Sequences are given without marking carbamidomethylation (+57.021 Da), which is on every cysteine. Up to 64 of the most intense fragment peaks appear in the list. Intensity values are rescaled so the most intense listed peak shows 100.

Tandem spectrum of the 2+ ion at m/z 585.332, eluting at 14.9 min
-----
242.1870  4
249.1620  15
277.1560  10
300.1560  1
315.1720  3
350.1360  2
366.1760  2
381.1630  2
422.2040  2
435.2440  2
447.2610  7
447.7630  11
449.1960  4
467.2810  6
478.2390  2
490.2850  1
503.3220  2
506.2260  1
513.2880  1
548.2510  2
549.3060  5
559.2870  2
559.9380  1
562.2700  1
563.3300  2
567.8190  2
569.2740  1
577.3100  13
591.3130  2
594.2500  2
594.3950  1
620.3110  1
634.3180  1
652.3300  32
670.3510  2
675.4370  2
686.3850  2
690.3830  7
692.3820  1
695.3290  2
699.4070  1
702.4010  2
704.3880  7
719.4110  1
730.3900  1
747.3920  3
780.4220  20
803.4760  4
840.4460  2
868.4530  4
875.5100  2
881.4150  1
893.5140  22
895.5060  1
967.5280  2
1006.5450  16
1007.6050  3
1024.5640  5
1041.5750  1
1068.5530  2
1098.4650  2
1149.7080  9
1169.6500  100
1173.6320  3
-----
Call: YLLKGEYVGK 90%
Theoretical neutral mass: 1168.6492 Da | Explained intensity: 31% | Bonds covered: 4 of 9 | Source protein: Cadherin-5 (CDH5, P33151) | Location: 82-91 | Species: Homo sapiens | Observed mass: 1168.649 Da
Matched peaks: y6+ (652.3300), y8+ (893.5140), y7+ (780.4220), a2+ (249.1620), b2+ (277.1560), b6+ (704.3880), y8++ (447.2610), y8-H2O+ (875.5100), int(GEY) (350.1360), b6-H2O+ (686.3850), y6-H2O+ (634.3180)

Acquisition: Material from Homo sapiens was analysed. Digestion: trypsin. The mass spectrometer used for acquisition was maXis.